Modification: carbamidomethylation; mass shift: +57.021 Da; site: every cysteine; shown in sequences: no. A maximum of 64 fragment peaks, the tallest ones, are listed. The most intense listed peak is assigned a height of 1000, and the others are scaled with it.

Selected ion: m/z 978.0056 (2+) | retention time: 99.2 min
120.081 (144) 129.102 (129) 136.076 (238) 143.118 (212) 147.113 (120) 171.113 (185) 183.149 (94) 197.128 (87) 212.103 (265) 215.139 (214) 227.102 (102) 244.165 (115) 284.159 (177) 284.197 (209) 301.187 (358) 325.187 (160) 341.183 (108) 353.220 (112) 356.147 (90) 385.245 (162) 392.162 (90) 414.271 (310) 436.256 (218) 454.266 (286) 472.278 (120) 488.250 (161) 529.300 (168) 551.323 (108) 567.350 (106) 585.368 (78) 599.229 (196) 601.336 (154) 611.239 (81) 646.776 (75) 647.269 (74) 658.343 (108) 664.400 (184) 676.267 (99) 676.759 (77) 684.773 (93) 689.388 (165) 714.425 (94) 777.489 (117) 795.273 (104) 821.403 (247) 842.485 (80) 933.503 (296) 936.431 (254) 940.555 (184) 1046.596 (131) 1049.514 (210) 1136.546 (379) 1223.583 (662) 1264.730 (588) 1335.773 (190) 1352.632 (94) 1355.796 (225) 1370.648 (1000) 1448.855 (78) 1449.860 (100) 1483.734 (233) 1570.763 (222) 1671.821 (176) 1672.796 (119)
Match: GIITSIFSSLDYEDIGPK (99%)
Precursor mass error: +1.6 ppm
Cleavages seen: 16 of 17
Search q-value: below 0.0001
Measured neutral mass: 1953.997 Da
Peak labels: 120.08: imm. F, 129.10: y1-18, 136.08: imm. Y, 143.12: a2, 147.11: y1, 171.11: b2, 197.13: internal IT-18, 215.14: internal IT, 244.17: y2, 284.16: y3-17, 284.20: b3, 301.19: y3, 385.25: b4, 414.27: y4, 454.27: b5-18, 472.28: b5, 529.30: y5, 567.35: b6-18, 658.34: y6, 714.43: b7-18, 821.40: y7, 936.43: y8, 1049.51: y9, 1136.55: y10, 1223.58: y11, 1352.63: y12-18, 1370.65: y12, 1483.73: y13, 1570.76: y14, 1671.82: y15

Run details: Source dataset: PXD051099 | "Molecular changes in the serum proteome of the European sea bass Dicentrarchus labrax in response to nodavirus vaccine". Species: Dicentrarchus labrax. Experimental condition: material: blood serum. The peptides come from proteins digested with trypsin. Source instrument: Orbitrap Exploris 480.